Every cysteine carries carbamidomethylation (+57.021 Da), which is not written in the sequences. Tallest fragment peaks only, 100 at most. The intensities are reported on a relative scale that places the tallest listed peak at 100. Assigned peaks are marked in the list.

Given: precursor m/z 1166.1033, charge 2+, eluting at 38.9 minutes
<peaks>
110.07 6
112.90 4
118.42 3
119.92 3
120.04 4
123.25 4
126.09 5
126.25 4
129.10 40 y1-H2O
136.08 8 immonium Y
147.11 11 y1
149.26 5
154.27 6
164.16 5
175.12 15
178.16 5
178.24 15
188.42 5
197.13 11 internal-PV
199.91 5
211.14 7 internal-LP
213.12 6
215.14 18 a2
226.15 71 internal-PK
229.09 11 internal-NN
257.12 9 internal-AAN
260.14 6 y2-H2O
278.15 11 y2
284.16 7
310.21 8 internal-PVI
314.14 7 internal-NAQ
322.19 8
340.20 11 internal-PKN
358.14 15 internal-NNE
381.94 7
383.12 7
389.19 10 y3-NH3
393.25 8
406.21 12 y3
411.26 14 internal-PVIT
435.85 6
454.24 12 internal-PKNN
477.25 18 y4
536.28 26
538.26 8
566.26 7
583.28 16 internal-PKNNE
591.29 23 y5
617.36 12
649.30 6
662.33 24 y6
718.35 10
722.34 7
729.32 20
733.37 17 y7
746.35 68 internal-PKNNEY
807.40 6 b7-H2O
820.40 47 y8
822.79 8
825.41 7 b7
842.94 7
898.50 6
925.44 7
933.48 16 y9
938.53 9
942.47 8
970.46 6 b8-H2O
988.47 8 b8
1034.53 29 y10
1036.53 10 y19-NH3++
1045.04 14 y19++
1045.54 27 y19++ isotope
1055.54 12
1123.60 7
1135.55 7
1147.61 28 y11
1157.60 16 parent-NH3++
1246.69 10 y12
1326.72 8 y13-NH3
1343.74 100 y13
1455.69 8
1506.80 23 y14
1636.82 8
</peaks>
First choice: ELPKNNEYPVITISAANAQMK 0.99
Calculated mass: 2330.1940 Da | Bond coverage: 15 of 20 | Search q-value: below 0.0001 | Residues whose order the peaks leave open: E1-L2, P3-E7

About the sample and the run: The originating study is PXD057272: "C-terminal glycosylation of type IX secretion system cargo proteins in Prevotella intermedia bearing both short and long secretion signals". Organism(s): Prevotella intermedia ATCC 25611 = DSM 20706. Experimental condition: strain: ATCC 25611; medium: brain-heart infusion and tryptic soy broth with hemin, vitamin K and cysteine; time: 24 h growth. Proteolysis was carried out with trypsin. Recorded on Orbitrap Fusion Lumos.